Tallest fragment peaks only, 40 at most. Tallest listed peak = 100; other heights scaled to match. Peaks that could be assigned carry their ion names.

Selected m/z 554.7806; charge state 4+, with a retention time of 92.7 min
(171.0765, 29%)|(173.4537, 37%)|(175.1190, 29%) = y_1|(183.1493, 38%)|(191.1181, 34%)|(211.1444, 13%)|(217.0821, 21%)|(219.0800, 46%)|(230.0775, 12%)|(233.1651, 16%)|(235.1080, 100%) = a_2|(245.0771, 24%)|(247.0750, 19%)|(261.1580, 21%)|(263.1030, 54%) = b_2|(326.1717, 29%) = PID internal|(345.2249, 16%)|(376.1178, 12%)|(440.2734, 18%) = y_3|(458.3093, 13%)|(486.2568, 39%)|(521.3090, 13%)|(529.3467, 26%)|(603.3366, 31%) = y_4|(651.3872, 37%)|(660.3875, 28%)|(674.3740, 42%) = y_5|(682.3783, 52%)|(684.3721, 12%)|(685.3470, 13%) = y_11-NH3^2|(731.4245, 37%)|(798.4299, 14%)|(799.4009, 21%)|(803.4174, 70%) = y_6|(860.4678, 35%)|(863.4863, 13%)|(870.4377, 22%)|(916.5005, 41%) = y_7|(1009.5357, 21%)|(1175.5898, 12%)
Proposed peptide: DFIPIDEQDNLLEAYHKR (confidence 90%)
Modifications: none
Chemical formula: C99H150N26O32
Explained intensity: 37%
Bond coverage: 7 of 17
Protein match: Proline iminopeptidase (pip, D5RBI7)
Location: 144-161
Neutral mass: 2215.093 Da
Order taken from the database: D1-F2, I3-L11, H16-K17

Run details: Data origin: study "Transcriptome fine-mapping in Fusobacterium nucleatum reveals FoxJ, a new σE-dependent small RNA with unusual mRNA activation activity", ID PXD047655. Species sampled: Fusobacterium nucleatum subsp. nucleatum ATCC 23726. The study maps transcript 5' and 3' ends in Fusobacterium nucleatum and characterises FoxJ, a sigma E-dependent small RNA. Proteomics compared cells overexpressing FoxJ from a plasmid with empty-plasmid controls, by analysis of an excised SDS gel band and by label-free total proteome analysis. Experimental condition: strain: ATCC 23726; material: cells; genome: NZ_CP028109.1. Cleaved with trypsin. Which instrument and fragmentation? Orbitrap Fusion and HCD.